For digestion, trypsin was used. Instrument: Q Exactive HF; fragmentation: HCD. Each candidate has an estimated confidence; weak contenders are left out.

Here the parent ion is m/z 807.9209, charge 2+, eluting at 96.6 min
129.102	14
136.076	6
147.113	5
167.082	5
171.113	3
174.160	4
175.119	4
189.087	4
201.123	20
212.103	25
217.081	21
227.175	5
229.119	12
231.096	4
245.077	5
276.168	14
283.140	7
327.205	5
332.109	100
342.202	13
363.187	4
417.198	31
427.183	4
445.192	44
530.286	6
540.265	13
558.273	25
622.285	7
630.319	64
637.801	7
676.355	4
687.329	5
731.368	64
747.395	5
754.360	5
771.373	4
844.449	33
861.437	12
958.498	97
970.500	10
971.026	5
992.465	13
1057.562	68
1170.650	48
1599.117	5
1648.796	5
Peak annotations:
  175.119 y1
  276.168 y2
  630.319 y5
  731.368 y6
  844.449 y7
  958.498 y8
  1057.562 y9
  1170.650 y10
  217.081 b2
  332.109 b3
  445.192 b4
  558.273 b5
  427.183 b4-H2O
  540.265 b5-H2O
  754.360 b7-NH3
  189.087 a2
  417.198 a4
  530.286 a5
  201.123 int(DI-CO)
  227.175 int(IL)
  229.119 int(DI)
  231.096 int(ET)
  245.077 int(ED)
  327.205 int(LVN)
  342.202 int(DIL)
Ranking:
* SEDILVNITPQETR, 0.99
Precursor error: +0.7 ppm | Intensity explained: 82% | Measured neutral mass: 1613.827 Da